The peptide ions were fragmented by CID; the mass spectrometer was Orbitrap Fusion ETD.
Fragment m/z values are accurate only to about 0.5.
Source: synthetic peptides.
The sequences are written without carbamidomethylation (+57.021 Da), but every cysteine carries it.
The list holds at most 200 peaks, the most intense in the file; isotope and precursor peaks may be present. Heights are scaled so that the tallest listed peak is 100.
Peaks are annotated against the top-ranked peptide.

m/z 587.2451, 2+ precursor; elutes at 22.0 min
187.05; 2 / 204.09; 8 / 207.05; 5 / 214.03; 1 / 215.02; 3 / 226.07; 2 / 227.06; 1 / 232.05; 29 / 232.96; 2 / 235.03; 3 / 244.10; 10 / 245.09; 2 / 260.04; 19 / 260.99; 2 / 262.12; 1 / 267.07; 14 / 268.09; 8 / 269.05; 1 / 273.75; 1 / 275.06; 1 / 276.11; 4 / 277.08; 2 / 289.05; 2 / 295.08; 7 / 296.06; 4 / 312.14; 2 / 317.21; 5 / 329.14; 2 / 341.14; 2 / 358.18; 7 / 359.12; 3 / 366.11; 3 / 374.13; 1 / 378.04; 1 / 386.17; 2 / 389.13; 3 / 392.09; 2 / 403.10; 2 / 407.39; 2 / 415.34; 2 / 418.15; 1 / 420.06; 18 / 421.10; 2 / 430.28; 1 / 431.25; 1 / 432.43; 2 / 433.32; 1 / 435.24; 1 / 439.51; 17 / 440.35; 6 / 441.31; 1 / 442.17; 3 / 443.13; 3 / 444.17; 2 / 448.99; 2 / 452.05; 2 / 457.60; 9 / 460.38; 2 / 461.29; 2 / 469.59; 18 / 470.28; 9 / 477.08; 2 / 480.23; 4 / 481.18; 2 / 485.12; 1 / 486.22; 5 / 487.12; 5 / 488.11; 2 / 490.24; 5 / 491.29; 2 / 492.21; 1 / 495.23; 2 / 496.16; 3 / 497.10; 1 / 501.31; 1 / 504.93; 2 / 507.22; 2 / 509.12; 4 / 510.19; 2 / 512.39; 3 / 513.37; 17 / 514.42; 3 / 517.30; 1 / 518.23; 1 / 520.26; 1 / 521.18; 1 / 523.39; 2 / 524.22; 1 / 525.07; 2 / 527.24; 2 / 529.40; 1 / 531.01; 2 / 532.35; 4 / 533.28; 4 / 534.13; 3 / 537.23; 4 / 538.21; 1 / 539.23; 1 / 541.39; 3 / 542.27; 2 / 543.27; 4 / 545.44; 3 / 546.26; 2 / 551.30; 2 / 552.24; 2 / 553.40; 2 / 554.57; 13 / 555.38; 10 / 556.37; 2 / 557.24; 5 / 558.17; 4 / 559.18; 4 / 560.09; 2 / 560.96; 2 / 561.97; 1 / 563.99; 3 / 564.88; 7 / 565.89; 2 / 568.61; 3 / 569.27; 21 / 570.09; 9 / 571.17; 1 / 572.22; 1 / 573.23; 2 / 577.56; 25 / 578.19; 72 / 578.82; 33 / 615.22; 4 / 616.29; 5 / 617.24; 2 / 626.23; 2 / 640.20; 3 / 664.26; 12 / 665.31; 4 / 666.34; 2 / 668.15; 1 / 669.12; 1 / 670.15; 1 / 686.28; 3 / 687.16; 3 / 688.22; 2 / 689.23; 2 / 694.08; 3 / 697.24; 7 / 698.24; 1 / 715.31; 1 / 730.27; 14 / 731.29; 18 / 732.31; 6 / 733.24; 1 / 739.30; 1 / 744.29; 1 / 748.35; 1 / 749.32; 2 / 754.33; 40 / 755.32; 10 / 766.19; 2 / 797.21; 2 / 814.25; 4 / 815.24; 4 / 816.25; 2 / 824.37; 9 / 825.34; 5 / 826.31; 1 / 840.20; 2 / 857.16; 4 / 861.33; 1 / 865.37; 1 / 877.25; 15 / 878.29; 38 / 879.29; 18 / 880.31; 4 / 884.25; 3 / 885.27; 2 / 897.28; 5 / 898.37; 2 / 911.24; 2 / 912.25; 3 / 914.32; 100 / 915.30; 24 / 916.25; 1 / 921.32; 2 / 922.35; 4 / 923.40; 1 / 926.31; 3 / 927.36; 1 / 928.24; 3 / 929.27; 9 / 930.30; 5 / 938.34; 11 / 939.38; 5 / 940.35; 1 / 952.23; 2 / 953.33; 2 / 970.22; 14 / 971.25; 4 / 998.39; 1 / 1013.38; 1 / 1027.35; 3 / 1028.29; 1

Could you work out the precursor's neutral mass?
First m/z − 1.00728, then × 2: 1172.476 Da.

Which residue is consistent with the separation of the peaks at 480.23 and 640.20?
Observed difference: 159.97. Matching residue: cysteine (C) with carbamidomethylation. Residue mass: 160.03.

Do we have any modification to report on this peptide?
Negative.

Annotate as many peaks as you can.
204.09 [y2 +GK] | 317.21 [y3 +L] | 480.23 [y4 +Y] | 640.20 [y5 +C] | 697.24 [y6 +G] | 754.33 [y7 +G] | 914.32 [y8 +C] | 457.60 [y8²⁺] | 260.04 [b2 +CV] | 420.06 [b3 +C] | 694.08 [b6 +GGC] | 857.16 [b7 +Y] | 970.22 [b8 +L] | 1027.35 [b9 +G] | 187.05 [y2-NH3] | 897.28 [y8-NH3] | 232.05 [a2] | 578.19 [prec-H2O²⁺] | 421.10 [b3 13C] | 481.18 [y4 13C] | 698.24 [y6 13C] | 755.32 [y7 13C] | 898.37 [y8-NH3 13C] | 915.30 [y8 13C] | 971.25 [b8 13C] | 1028.29 [b9 13C]

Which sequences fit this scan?
CVCGGCYLGK (almost certain, 99%)

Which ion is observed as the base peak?
Peak at m/z 914.32, assigned y8: the last 8 residues (CGGCYLGK), charge 1+.